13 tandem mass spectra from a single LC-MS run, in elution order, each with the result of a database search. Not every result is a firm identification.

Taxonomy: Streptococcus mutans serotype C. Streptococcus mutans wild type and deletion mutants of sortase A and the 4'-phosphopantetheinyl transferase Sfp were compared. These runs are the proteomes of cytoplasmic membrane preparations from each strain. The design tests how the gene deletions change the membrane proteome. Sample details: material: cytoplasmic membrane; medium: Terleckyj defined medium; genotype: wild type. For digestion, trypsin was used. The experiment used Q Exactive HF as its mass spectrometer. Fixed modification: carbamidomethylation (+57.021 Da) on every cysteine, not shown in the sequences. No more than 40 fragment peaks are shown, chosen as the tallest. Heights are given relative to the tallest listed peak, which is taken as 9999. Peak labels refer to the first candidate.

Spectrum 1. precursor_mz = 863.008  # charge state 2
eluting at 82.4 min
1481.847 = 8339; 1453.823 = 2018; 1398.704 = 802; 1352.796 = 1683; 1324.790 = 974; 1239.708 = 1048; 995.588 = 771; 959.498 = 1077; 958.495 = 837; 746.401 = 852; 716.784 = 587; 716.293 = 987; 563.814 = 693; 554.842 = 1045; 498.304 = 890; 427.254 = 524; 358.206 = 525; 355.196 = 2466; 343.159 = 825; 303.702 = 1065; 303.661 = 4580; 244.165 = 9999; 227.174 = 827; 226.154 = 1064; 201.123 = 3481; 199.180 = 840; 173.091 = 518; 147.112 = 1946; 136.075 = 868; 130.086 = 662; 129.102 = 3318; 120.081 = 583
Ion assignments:
ion	m/z
y1 +K	147.11
y2 +P	244.17
b8	995.59
b8^2	498.30
b9^2 +L	554.84
b10 +M	1239.71
b11 +L	1352.80
b12 +E	1481.85
y1-H2O	129.10
y1-NH3	130.09
y2-H2O	226.15
y3-H2O	355.20
internal-IL-CO	199.18
internal-IL	227.17
Peptide call: KRNEILQLLMLEPK
Posterior probability: 0.90
PTMs: none | Formula: C77H137N21O21S

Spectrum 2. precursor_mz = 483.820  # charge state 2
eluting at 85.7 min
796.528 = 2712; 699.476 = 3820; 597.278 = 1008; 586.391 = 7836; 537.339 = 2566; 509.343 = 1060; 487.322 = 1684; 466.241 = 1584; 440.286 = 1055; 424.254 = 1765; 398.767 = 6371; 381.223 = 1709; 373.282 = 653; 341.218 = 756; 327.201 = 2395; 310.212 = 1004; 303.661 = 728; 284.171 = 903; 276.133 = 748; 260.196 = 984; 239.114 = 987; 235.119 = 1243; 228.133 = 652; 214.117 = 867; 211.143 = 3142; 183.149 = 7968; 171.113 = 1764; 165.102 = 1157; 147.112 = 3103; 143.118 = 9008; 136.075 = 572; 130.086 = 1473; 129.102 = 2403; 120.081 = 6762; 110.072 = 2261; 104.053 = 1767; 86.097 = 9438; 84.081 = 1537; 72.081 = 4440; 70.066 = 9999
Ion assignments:
ion	m/z
y1 +K	147.11
y2 +L	260.20
y3 +L	373.28
y4 +N	487.32
y5 +V	586.39
y6 +I	699.48
y7 +P	796.53
y7^2	398.77
b2 +GL	171.11
y1-H2O	129.10
y1-NH3	130.09
a2	143.12
internal-LP-CO	183.15
internal-LP	211.14
internal-VN	214.12
internal-NL	228.13
internal-PIV	310.21
internal-IVN	327.20
internal-NLL	341.22
internal-PIVN	424.25
internal-IVNL	440.29
internal-PIVNL	537.34
imm(P)	70.07
imm(V)	72.08
imm(K-NH3)	84.08
imm(L/I)	86.10
Peptide call: GLPIVNLLK
Posterior probability: 0.99
PTMs: none | Formula: C46H83N11O11

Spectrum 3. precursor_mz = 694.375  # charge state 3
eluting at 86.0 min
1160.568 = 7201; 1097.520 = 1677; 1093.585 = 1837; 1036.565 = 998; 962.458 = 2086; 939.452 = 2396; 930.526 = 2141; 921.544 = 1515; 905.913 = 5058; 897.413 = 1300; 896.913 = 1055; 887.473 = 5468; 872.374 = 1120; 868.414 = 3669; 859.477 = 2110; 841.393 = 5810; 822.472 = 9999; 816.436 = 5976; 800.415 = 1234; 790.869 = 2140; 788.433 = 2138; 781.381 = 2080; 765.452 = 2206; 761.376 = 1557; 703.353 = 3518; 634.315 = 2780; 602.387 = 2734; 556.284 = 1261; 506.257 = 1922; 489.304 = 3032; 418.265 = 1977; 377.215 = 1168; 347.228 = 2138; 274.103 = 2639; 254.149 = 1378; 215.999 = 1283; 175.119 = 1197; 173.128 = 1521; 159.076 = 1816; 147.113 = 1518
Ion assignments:
ion	m/z
y1 +K	147.11
y3 +SI	347.23
y4 +A	418.27
y5 +A	489.30
y6 +L	602.39
y7 +Y	765.45
y8 +G	822.47
y9 +V	921.54
y10 +D	1036.57
y11 +G	1093.59
b5	556.28
b6 +F	703.35
b7 +L	816.44
b8 +A	887.47
b11 +TGD	1160.57
a8	859.48
internal-TG	159.08
internal-TGD	274.10
Peptide call: AVNRDFLATGDVGYLAASIK
Posterior probability: 0.99
PTMs: none | Formula: C93H149N25O29

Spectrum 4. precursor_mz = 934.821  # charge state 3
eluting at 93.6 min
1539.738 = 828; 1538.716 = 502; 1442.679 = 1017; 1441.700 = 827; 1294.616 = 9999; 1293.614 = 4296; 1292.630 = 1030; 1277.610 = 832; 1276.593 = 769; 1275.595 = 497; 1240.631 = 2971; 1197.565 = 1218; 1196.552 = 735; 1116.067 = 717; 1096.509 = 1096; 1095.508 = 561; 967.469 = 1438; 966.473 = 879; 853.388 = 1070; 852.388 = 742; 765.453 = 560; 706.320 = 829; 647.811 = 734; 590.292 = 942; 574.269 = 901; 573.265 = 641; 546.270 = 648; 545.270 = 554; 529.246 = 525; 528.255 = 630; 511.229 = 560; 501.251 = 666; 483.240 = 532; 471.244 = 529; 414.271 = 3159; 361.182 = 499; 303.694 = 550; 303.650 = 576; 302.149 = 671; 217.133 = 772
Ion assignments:
ion	m/z
y4	414.27
y7 +THI	765.45
y21^2	1116.07
Peptide call: VASGSGIGSAAQHSQSLEAWLTHIPGIK
Posterior probability: 0.60
Alternative assignments: something unlisted (0.40)

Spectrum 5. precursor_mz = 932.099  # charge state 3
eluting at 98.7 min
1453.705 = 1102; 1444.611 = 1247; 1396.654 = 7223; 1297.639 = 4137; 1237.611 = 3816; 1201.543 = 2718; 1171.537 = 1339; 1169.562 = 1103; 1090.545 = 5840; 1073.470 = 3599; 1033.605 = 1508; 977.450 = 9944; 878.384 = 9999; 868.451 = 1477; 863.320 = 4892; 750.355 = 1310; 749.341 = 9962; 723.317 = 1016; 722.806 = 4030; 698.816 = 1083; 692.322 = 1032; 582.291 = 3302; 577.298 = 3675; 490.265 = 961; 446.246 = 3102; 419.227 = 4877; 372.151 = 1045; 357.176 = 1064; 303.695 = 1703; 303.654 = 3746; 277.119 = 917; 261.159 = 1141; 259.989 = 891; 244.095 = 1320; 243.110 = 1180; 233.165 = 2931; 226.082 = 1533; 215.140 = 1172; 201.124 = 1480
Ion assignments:
ion	m/z
y5	419.23
y6 +A	490.27
y7 +S	577.30
y8 +D	692.32
y9 +G	749.34
y10 +E	878.38
y11 +V	977.45
y12 +I	1090.55
y13 +F	1237.61
b8	863.32
b10 +PI	1073.47
b13 +QNE	1444.61
y2-NH3	201.12
internal-NE-H2O	226.08
internal-LF-CO	233.17
internal-QN	243.11
internal-NE	244.10
internal-LF	261.16
internal-NEL	357.18
internal-QNE	372.15
internal-PIQNE	582.29
Peptide call: LADCSSNDPIQNELFIVEGDSAGGSAK
Posterior probability: 0.90
PTMs: only the fixed ones | Formula: C116H184N32O46S

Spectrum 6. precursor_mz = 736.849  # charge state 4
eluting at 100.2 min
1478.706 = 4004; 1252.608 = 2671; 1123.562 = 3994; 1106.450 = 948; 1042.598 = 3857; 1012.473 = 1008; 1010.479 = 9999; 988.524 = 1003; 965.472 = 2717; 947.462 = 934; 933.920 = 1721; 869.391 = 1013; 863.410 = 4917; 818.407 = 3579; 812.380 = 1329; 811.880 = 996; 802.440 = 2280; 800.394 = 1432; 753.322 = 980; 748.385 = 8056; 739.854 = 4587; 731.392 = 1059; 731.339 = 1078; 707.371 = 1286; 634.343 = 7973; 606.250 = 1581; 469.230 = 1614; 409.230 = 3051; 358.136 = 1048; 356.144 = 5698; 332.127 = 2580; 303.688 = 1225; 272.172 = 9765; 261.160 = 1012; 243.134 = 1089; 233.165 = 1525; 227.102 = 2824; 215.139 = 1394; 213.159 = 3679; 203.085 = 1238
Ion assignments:
ion	m/z
y2 +PR	272.17
y3 +H	409.23
y5 +PQ	634.34
y6 +N	748.39
y7 +D	863.41
y8 +F	1010.48
y9 +I	1123.56
y10 +E	1252.61
y12 +PE	1478.71
y12^2	739.85
y14^2 +GS	811.88
y15^2 +D	869.39
y16^2 +E	933.92
b2 +VI	213.16
b8	818.41
b9 +F	965.47
y12-NH3^2	731.34
b8-H2O	800.39
b9-H2O	947.46
internal-LE-CO	215.14
internal-PE	227.10
internal-IF-CO	233.17
internal-LE	243.13
internal-IF	261.16
internal-PEE	356.14
internal-DGGQ	358.14
internal-PEEI	469.23
y14^2 13C	812.38
Peptide call: VIFTDGGQFLEDGSPEEIFDNPQHPR
Posterior probability: 0.99
PTMs: none | Formula: C131H190N34O44

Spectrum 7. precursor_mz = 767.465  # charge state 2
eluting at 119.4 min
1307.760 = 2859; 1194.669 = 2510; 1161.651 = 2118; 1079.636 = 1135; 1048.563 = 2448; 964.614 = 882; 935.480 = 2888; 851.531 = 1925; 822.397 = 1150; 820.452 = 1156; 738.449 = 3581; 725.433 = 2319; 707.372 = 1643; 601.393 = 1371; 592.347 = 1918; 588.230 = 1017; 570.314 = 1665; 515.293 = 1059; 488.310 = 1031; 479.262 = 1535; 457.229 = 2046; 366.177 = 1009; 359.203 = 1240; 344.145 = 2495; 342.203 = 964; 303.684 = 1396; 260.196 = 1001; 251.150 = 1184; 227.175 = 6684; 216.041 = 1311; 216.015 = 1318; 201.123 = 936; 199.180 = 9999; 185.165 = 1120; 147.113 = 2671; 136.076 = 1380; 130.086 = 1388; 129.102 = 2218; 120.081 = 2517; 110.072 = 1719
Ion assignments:
ion	m/z
y1 +K	147.11
y2 +I	260.20
y4 +DI	488.31
y5 +L	601.39
y6 +H	738.45
y7 +I	851.53
y8 +L	964.61
y9 +D	1079.64
y10 +D	1194.67
y11 +L	1307.76
b2 +IL	227.18
b5 +LDD	570.31
b10	1161.65
y1-H2O	129.10
y1-NH3	130.09
a2	199.18
internal-IH	251.15
internal-LLD	342.20
internal-LDD	344.15
internal-HLD	366.18
internal-LLDD	457.23
internal-DLIH	479.26
imm(H)	110.07
Peptide call: ILLDDLIHLDIIK
Posterior probability: 0.99
PTMs: none | Formula: C72H124N16O20

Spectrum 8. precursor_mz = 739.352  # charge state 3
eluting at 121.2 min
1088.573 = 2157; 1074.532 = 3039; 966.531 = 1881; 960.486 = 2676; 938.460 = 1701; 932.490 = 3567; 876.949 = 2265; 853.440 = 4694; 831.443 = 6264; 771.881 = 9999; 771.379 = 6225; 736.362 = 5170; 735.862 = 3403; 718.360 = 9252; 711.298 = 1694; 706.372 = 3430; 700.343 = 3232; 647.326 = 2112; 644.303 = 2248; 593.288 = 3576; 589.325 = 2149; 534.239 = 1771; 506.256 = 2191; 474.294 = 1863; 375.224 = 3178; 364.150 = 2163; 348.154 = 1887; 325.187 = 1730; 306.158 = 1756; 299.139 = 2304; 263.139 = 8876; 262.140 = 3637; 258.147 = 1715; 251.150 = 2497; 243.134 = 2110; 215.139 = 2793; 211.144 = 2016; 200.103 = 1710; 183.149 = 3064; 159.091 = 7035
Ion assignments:
ion	m/z
y2 +DK	262.14
y3 +I	375.22
y4 +V	474.29
y5 +D	589.33
y6 +E	718.36
y7 +I	831.44
y8 +E	960.49
y9 +N	1074.53
y6-H2O	700.34
y12-NH3^2	735.86
y13-NH3^2	771.38
b3-H2O	348.15
b6-H2O	711.30
internal-EI-CO	215.14
internal-EI	243.13
internal-YEA	364.15
imm(W)	159.09
y12-NH3^2 13C	736.36
y13-NH3^2 13C	771.88
Peptide call: TTYYEAINWNEIEDVIDK
Posterior probability: 0.90
PTMs: none | Formula: C100H146N22O35
Looks chimeric with: EWAQPLNLTAQLFLSGSSQK/3 at m/z 740.06, with y5 506.26, y6 593.29, y7 706.37, y8 853.44, y9 966.53

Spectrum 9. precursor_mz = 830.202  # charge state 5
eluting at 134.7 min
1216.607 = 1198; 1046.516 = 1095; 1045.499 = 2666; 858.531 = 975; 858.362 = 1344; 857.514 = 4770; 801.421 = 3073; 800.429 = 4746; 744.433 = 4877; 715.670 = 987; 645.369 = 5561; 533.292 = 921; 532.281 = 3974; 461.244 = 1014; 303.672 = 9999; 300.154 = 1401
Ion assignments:
ion	m/z
y4	461.24
y5 +A	532.28
y6 +I	645.37
y7 +V	744.43
y8 +I	857.51
y22^2	1216.61
b17^2	858.36
Peptide call: GAGMGGGNDEREQTLNQLLIEMDGFEGNENIIVIAATNR
Posterior probability: 0.60
Alternative assignments: something unlisted (0.40)

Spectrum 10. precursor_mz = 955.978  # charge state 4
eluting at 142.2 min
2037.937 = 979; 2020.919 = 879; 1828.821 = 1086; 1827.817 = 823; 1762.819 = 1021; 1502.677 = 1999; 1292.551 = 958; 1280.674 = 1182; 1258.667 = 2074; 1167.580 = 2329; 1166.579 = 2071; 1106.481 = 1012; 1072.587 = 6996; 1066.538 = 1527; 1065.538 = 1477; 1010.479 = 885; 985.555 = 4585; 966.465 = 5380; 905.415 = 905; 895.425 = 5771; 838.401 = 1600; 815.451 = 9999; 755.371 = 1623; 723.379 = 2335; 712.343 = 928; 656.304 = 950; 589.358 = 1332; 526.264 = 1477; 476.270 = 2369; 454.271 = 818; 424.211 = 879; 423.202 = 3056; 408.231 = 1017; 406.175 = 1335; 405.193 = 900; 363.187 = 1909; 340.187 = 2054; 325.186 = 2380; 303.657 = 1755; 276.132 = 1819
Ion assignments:
ion	m/z
y3 +SEK	363.19
y4 +L	476.27
y5 +I	589.36
y7 +PE	815.45
y7^2	408.23
y9 +GL	985.56
y10 +S	1072.59
y11 +W	1258.67
b2 +QF	276.13
b3 +F	423.20
b14	1827.82
b3-H2O	405.19
b3-NH3	406.18
b14-H2O^2	905.42
b16-H2O^2	1010.48
internal-PLN	325.19
internal-LPE	340.19
internal-PLNSN	526.26
internal-PLNSNW	712.34
b14 13C	1828.82
Peptide call: QFFIGEYEDQDRLWPIPLNSNWSGLPEILSEK
Posterior probability: 0.90
PTMs: none | Formula: C177H258N42O53

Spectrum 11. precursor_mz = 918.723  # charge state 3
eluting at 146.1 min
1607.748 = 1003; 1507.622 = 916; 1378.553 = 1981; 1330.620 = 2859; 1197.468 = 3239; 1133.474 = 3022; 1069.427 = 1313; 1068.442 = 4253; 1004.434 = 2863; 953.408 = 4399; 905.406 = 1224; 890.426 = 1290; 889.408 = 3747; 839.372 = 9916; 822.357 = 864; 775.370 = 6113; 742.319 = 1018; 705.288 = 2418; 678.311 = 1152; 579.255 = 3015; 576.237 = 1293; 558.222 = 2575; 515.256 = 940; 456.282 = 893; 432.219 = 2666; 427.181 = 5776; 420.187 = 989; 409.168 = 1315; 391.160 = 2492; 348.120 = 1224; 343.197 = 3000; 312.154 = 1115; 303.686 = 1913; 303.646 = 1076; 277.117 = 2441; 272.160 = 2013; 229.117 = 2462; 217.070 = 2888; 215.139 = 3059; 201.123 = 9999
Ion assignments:
ion	m/z
y3 +QER	432.22
y4 +M(+15.99)	579.26
y5 +Y	742.32
y6 +P	839.37
y6^2	420.19
y7 +N	953.41
y8 +D	1068.44
y9 +E	1197.47
b2 +EV	229.12
b5 +TDM	576.24
b7 +FV	822.36
y4-CH4SO	515.26
y6-CH4SO	775.37
y7-CH4SO	889.41
y8-CH4SO	1004.43
b3-H2O	312.15
b4-H2O	427.18
b5-H2O	558.22
b6-H2O	705.29
b8-H2O	905.41
a2	201.12
internal-TL	215.14
internal-FE	277.12
internal-TDM	348.12
internal-FEN	391.16
Peptide call: EVTDMFVTLFENMEDNPYM(+15.99)QER
Posterior probability: 0.90
PTMs: oxidation on M19 | Formula: C118H176N28O42S3

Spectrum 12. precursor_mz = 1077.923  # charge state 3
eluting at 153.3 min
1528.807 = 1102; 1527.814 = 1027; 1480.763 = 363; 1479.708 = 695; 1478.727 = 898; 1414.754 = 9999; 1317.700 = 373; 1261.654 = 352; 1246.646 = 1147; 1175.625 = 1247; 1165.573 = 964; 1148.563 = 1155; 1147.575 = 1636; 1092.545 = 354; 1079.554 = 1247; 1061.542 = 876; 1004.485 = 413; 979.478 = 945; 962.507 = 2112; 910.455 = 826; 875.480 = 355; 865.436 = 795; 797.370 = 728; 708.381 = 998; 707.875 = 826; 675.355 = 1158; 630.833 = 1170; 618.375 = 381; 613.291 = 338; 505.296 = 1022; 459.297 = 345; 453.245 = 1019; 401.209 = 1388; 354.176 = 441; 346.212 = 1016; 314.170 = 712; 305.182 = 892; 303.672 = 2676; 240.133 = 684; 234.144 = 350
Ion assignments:
ion	m/z
y2 +SK	234.14
y3 +A	305.18
y5 +SL	505.30
y6 +I	618.38
y8 +EQ	875.48
y9 +S	962.51
y11 +NV	1175.63
y12 +A	1246.65
y13 +A	1317.70
y14 +P	1414.75
y14^2	707.88
y15 +I	1527.81
b3 +VVF	346.21
b4 +L	459.30
b7 +ENY	865.44
b8 +N	979.48
b10 +VS	1165.57
b13 +LAE	1478.73
b9-NH3	1061.54
b10-H2O	1147.58
b10-NH3	1148.56
b11-NH3	1261.65
internal-PAA	240.13
internal-LAE	314.17
internal-PAAN	354.18
internal-PAANV	453.25
y14^2 13C	708.38
y15 13C	1528.81
Peptide call: VVFLENYNVSLAELIIPAANVSEQISLASK
Posterior probability: 0.99
PTMs: none | Formula: C147H239N35O46

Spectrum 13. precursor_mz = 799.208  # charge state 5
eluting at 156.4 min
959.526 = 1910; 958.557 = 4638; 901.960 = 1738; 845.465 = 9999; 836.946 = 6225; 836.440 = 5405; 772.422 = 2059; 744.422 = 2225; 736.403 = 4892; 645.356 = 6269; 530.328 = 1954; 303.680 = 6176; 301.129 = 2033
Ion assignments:
ion	m/z
y4	530.33
y5 +D	645.36
y6 +V	744.42
y7 +T	845.47
y8 +L	958.56
b2 +YH	301.13
b14^2	736.40
b16^2 +AE	836.44
b17^2 +M	901.96
b16^2 13C	836.95
Peptide call: YHEILGVHIIGPAAAEMINEASTIMENELTVDELLR
Posterior probability: 0.90
PTMs: none | Formula: C175H283N45O57S2